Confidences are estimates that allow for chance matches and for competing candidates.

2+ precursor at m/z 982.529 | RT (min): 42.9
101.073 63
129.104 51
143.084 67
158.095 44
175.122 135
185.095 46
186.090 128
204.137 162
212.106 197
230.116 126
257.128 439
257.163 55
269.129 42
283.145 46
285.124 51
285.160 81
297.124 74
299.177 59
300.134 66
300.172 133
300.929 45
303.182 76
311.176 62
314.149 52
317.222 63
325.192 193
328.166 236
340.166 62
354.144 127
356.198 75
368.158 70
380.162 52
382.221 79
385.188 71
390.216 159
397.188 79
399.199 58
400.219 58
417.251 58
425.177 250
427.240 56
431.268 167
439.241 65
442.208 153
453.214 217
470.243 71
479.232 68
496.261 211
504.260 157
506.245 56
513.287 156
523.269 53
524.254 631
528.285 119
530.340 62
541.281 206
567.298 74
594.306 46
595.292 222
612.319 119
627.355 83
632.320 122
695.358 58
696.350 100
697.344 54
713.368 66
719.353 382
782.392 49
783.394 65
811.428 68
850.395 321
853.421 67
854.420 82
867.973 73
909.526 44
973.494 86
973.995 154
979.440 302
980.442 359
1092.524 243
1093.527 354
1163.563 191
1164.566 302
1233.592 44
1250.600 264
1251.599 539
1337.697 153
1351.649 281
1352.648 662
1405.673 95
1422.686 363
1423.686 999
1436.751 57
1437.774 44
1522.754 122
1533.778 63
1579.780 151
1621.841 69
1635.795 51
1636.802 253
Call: (+57.02)-ATIGQVGNEQHELVNIGK
Assignment confidence: outside chance
Measured neutral mass: 1963.043 Da
Identified fragments: 212.106 [b2-H2O]; 325.192 [b3-H2O]; 431.268 [y4]; 204.137 [y2]; 1337.697 [y12]; 230.116 [b2]; 632.320 [y11-NH3++]; 528.285 [b5]; 627.355 [b6]; 867.973 [y16++]; 1621.841 [y15]; 811.428 [y15++]; 317.222 [y3]; 101.073 [a1]; 1533.778 [b14]; 530.340 [y5]; 400.219 [b4]; 1436.751 [y13]; 129.104 [y1-H2O]; 909.526 [y8]

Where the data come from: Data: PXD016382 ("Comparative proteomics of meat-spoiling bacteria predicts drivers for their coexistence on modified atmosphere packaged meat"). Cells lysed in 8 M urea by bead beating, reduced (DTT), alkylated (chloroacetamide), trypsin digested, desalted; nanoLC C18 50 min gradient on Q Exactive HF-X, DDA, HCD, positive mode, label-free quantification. Recorded for this sample: material: bacterial cells; medium: meat simulation medium; time: exponential growth phase. The protease here was trypsin. Measured on Q Exactive HF-X (HCD).